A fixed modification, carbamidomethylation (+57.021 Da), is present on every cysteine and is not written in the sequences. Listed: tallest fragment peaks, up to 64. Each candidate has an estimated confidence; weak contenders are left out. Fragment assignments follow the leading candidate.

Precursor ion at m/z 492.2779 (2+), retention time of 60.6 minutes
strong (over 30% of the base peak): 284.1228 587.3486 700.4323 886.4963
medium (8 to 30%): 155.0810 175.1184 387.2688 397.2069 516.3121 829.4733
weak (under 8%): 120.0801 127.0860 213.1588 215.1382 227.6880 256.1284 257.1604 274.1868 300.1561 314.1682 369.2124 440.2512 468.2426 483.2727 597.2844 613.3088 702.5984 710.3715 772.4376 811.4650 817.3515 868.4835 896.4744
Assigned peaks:
ion	m/z
y1	175.1184
y2	274.1868
y3	387.2688
y4	516.3121
y5	587.3486
y6	700.4323
y7	829.4733
y8	886.4963
b2	155.0810
b3	284.1228
b4	397.2069
b5	468.2426
b6	597.2844
b7	710.3715
y2-17	257.1604
y7-18	811.4650
y8-18	868.4835
a2	127.0860
a3	256.1284
a4	369.2124
a5	440.2512
p-18^2	483.2727
int. LV	213.1588
int. GEL	300.1561
int. ELA	314.1682
Peptide matches: {"PGELAELVR": 0.99}
Modifications: none; Calculated monoisotopic mass: 982.5447 Da; Share of listed intensity explained: 97%; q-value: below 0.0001; Taxon: Homo sapiens; Observed mass: 982.541 Da

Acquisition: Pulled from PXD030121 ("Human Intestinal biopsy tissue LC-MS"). Sample from Homo sapiens. The protease used was trypsin. Recorded with HCD fragmentation (instrument: Orbitrap Exploris 480).